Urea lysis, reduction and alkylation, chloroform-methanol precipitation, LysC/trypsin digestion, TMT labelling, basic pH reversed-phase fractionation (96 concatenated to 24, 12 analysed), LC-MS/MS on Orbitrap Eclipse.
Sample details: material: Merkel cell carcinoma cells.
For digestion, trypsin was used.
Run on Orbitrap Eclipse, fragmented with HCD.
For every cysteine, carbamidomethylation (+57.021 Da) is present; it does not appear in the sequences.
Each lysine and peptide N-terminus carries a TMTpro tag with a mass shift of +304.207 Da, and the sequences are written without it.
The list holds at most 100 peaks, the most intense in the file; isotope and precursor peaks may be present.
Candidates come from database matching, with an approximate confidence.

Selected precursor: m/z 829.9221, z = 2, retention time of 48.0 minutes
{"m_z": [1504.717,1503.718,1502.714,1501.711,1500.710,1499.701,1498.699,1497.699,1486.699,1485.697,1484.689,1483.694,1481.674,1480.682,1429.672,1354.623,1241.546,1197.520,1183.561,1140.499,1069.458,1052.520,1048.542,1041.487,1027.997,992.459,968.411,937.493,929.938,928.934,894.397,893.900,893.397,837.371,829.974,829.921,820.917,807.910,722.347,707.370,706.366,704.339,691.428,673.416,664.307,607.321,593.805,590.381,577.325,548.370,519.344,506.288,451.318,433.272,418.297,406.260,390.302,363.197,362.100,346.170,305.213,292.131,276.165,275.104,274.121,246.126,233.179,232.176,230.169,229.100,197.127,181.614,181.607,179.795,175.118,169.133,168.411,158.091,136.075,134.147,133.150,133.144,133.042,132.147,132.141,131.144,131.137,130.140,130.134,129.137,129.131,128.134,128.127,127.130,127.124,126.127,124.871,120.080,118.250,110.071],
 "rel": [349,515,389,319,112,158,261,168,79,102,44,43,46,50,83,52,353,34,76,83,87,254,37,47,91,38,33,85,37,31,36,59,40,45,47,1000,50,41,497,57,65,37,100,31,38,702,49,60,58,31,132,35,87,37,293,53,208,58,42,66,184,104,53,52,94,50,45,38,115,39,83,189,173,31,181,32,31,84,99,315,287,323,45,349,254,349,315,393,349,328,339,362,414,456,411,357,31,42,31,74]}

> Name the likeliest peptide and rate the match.
ITATMDDMLSTR
Reliability: secure, 99%
Could also be: none

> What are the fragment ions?
- 126.127: reporter
- 127.124: reporter
- 127.130: reporter
- 128.127: reporter
- 128.134: reporter
- 129.131: reporter
- 129.137: reporter
- 130.134: reporter
- 130.140: reporter
- 131.137: reporter
- 131.144: reporter
- 132.141: reporter
- 132.147: reporter
- 133.144: reporter
- 133.150: reporter
- 134.147: reporter
- 158.091: y1-17
- 175.118: y1
- 276.165: y2
- 305.213: whole tag
- 346.170: y3-17
- 362.100: int MDD
- 363.197: y3
- 390.302: a1
- 418.297: b1
- 519.344: b2
- 590.381: b3
- 607.321: y5
- 673.416: b4-18
- 691.428: b4
- 704.339: y6-18
- 722.347: y6
- 820.917: prec-18^2+
- 829.921: prec^2+
- 837.371: y7
- 937.493: b6
- 968.411: y8
- 1052.520: b7
- 1069.458: y9
- 1140.499: y10
- 1183.561: b8
- 1241.546: y11

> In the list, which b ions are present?
b1, b2, b3, b4, b6, b7 and b8.